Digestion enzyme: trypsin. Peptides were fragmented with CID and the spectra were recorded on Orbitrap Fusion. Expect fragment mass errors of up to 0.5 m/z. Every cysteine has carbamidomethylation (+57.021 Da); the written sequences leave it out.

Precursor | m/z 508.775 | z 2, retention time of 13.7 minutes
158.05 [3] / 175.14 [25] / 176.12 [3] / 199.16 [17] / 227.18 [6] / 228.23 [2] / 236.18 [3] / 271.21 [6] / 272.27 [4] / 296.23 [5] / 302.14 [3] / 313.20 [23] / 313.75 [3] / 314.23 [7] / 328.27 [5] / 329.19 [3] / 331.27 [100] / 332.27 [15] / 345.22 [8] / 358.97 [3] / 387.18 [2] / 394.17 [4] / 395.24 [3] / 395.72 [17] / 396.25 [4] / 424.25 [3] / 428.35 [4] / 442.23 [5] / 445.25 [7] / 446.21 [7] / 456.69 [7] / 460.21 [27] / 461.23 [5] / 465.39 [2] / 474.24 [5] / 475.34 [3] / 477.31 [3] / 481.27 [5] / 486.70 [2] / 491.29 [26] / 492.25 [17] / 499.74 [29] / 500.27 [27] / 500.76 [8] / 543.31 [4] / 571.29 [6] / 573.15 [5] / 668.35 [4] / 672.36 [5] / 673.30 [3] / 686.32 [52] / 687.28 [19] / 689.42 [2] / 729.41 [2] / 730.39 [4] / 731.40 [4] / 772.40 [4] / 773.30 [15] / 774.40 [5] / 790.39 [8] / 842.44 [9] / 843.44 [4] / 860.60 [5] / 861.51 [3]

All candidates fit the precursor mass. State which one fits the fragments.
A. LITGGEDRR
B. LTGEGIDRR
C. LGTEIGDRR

A = LITGGEDRR.

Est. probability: 99%
Ions assigned: y1-NH3 at 158.05 | y1 at 175.14 | a2 at 199.16 | b2 at 227.18 | y2-H2O at 313.20 | b3 at 328.27 | y2 at 331.27 | y7++ at 395.72 | b5-H2O at 424.25 | b5 at 442.23 | y3 at 446.21 | prec-H2O++ at 499.74 | a6 at 543.31 | b6 at 571.29 | b7-H2O at 668.35 | b7 at 686.32 | b7 isotope at 687.28 | y6 at 689.42 | y7-H2O at 772.40 | y7-NH3 at 773.30 | y7-NH3 isotope at 774.40 | y7 at 790.39 | b8 at 842.44 | b8 isotope at 843.44